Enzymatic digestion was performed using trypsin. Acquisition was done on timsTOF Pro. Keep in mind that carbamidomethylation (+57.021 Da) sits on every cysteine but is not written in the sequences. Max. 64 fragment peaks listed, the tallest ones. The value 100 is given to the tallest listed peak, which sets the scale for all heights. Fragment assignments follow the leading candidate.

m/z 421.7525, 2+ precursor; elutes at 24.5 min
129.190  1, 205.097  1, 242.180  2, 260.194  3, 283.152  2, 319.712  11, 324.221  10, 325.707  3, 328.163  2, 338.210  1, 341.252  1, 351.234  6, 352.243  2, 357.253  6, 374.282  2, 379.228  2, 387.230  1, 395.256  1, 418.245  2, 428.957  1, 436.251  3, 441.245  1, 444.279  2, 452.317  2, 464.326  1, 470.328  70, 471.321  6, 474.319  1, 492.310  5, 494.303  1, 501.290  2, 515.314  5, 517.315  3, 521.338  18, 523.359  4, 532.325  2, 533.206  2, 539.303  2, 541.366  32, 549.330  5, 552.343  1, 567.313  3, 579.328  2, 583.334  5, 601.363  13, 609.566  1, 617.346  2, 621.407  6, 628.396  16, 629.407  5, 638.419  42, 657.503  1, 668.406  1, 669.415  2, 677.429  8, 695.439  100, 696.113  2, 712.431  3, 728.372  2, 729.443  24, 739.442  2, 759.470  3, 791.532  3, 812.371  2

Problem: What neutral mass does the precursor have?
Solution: Neutral mass = 2 × (m/z − 1.00728) = 841.490 Da.

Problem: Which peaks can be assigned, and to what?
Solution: b2 205.097, y2 260.194, y6(2+) 319.712, internal PAPL 379.228, y4-18 452.317, y4 470.328, internal PAPLI 492.310, y5 541.366, y6 638.419, y7 695.439

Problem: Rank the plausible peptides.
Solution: FGPAPLIK [95%]

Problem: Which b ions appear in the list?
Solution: b2.

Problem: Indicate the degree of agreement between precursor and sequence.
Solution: The calculated m/z comes out at 421.7604, for an error of -18.6 ppm.